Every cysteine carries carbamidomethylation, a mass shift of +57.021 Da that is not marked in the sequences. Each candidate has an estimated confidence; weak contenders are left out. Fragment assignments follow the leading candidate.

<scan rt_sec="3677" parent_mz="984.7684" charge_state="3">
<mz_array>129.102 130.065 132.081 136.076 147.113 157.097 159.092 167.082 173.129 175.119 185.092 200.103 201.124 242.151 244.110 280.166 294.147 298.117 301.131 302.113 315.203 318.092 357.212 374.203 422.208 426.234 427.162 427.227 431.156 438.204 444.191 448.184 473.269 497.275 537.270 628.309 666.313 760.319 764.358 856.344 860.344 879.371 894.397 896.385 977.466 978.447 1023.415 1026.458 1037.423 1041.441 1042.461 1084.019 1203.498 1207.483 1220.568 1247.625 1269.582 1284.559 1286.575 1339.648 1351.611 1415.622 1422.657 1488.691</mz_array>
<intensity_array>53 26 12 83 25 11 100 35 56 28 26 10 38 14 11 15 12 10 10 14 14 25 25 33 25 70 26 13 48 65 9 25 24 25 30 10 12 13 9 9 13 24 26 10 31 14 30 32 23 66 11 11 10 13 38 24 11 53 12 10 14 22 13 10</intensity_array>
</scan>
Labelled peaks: 147.113 -> y1 +K; 294.147 -> y2 +M[Oxidation]; 438.204 -> y4 +GS; 537.270 -> y5 +V; 666.313 -> y6 +E; 894.397 -> y8 +NN; 1284.559 -> y11 +GWF; 1415.622 -> y12 +M; 448.184 -> b3 +QW[Trp->Kynurenin]E; 129.102 -> y1-H2O; 374.203 -> y4-CH4SO; 473.269 -> y5-CH4SO; 977.466 -> y9-CH4SO; 1220.568 -> y11-CH4SO; 1351.611 -> y12-CH4SO; 301.131 -> b2-H2O; 302.113 -> b2-NH3; 431.156 -> b3-NH3; 860.344 -> b7-H2O; 1023.415 -> b8-H2O; 1207.483 -> b10-H2O; 318.092 -> internal-SDD; 426.234 -> internal-PSLQ; 497.275 -> internal-PSLQA; 628.309 -> internal-PSLQAM; 136.076 -> imm Y; 159.092 -> imm W
First choice: QW[Trp->Kynurenin]EISDDYPSLQAMGWFNNEVGSM[Oxidation]K
Probability: 0.35
Competing matches: anything else (prob. 0.65)
Precursor neutral mass: 2951.283 Da

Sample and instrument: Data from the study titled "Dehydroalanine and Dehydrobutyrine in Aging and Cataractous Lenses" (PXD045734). This sample is of Homo sapiens origin. Experimental condition: material: lens fiber cells; extract: urea-soluble fraction; lens region: inner nucleus. Digestion: trypsin. For these measurements the instrument was Q Exactive and fragmentation was done by HCD.